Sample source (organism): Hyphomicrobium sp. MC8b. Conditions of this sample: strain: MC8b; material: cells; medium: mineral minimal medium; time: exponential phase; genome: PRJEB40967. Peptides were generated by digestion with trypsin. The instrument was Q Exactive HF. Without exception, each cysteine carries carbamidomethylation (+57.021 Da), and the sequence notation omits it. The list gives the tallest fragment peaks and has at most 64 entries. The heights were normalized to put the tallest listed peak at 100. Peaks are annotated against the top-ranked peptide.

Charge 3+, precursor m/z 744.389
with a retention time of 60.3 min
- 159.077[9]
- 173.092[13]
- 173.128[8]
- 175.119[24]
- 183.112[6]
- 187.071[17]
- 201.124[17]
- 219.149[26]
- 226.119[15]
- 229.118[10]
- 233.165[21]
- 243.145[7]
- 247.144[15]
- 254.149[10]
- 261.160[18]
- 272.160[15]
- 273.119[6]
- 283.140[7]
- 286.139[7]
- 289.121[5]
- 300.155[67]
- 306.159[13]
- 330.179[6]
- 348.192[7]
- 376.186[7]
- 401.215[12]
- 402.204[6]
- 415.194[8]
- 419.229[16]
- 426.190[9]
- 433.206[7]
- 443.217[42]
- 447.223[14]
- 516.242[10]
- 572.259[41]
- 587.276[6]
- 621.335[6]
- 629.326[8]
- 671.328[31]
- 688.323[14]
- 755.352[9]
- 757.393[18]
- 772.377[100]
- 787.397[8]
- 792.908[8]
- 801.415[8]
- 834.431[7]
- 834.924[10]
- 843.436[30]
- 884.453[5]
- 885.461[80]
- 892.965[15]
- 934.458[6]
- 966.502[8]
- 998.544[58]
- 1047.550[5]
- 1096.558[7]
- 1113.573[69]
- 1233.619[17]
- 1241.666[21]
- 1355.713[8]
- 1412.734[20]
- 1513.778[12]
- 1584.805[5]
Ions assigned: no ion series assigned
Candidates, best first: unidentified
Neutral mass: 2230.145 Da